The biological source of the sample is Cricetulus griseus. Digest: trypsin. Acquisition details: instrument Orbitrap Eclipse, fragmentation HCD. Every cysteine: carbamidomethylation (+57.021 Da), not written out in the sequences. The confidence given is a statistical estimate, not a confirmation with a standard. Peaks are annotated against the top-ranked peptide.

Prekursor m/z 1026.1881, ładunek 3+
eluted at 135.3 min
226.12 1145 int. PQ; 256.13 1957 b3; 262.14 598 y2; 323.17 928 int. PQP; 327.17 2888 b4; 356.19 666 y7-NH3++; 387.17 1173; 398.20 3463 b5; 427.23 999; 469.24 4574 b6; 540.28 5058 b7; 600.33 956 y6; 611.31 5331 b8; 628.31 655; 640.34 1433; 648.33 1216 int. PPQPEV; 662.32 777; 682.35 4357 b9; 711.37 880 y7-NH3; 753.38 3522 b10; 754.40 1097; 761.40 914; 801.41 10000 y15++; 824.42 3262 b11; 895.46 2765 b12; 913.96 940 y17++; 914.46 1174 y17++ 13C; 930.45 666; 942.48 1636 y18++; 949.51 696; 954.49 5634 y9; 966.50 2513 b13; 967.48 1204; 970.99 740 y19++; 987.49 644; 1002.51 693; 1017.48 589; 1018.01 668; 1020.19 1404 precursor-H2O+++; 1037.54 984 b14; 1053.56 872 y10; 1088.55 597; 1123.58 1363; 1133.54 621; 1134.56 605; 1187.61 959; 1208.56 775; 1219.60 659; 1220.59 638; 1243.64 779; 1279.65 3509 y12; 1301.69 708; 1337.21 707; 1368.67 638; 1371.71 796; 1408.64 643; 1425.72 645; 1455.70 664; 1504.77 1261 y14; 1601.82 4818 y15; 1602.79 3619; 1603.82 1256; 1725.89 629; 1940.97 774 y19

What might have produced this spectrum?
[+42.0106]-AAAAAAAAAAAAAAVGGPQPPQPEVPEQGPALDK, confident, 99%